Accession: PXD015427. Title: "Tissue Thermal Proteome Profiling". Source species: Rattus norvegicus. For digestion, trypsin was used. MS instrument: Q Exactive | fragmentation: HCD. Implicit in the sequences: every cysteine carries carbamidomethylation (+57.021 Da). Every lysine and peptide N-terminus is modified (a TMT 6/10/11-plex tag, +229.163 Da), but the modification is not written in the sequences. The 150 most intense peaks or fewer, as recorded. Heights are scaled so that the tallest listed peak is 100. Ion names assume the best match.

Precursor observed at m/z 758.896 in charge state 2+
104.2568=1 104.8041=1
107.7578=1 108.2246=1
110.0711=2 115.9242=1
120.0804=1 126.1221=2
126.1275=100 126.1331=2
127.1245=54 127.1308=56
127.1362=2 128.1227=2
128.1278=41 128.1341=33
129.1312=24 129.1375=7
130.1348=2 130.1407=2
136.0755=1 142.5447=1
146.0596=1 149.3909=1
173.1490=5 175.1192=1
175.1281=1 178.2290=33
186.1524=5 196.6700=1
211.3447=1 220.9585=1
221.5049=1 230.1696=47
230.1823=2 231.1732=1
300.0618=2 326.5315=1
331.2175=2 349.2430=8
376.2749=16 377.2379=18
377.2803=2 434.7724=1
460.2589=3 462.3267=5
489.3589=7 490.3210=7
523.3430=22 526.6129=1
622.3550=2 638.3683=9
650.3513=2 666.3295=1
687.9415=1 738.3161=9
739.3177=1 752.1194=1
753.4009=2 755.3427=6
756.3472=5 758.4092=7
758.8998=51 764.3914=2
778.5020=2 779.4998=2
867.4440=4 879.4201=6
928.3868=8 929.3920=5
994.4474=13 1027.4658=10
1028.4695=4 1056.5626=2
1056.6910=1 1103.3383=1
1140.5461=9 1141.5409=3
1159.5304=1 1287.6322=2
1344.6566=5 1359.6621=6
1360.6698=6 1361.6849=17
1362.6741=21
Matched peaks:
imm. F: 120.0804
tag reporter: 126.1221
tag reporter: 126.1275
tag reporter: 126.1331
tag reporter: 127.1245
tag reporter: 127.1308
tag reporter: 127.1362
tag reporter: 128.1227
tag reporter: 128.1278
tag reporter: 128.1341
tag reporter: 129.1312
tag reporter: 129.1375
tag reporter: 130.1348
tag reporter: 130.1407
tag ion: 230.1696
tag ion isotope: 231.1732
a1+: 349.2430
y1+: 376.2749
b1+: 377.2379
y1+ isotope: 377.2803
a2+: 462.3267
b2+: 490.3210
y2+: 523.3430
a3+: 622.3550
y3+: 638.3683
b3+: 650.3513
y4+: 753.4009
p++: 758.8998
b4+: 764.3914
y5+: 867.4440
b5+: 879.4201
b6+: 994.4474
y6+: 1027.4658
y6+ isotope: 1028.4695
y7+: 1140.5461
y7+ isotope: 1141.5409
Top candidate: FICNDDFK
Confidence: 99%
Elemental formula: C63[13C]8H107N13[15N]2O19S
Monoisotopic mass: 1515.7797 Da
Cleavages seen: 7 of 7
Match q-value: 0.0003